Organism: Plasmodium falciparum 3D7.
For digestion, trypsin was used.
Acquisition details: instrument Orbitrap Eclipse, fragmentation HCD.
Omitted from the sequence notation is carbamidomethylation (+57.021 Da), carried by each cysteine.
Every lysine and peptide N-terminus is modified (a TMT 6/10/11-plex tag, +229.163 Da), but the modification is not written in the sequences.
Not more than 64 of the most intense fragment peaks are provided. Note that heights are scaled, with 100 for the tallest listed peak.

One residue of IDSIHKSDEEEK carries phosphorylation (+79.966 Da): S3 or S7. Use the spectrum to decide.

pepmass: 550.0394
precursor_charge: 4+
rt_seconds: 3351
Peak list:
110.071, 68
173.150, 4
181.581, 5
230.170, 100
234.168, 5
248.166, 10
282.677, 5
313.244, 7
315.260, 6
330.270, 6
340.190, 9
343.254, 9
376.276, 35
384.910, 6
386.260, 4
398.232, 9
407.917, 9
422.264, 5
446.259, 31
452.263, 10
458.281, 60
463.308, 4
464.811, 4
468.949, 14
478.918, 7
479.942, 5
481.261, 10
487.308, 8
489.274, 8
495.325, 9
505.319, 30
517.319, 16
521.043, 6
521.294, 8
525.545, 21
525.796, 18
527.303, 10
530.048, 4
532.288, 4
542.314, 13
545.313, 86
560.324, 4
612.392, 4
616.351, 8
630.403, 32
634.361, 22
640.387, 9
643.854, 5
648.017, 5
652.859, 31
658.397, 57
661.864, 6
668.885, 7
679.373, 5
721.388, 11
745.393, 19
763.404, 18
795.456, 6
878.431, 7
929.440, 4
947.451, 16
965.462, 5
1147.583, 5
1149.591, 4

Ion evidence (b5++ at 398.232, b3 at 545.313 and b4 at 658.397) fits S7, not S3. Localized to S7: IDSIHKS(ph)DEEEK.

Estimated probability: 0.99
Identified fragments: 110.071 imm H; 230.170 whole tag; 315.260 a1; 343.254 b1; 376.276 y1; 384.910 b6+++; 398.232 b5++; 458.281 b2; 478.918 b8+++; 487.308 y2-H2O; 495.325 int HK; 505.319 y2; 517.319 a3; 525.545 prec-H3PO4++++; 525.796 prec-H3PO4++++ 13C; 527.303 b3-H2O; 545.313 b3; 616.351 y3-H2O; 630.403 a4; 634.361 y3; 640.387 b4-H2O; 652.859 y7-H3PO4++; 658.397 b4; 668.885 b8-H3PO4++; 721.388 y8-H3PO4++; 745.393 y4-H2O; 763.404 y4; 795.456 b5; 878.431 y5; 947.451 y6-H3PO4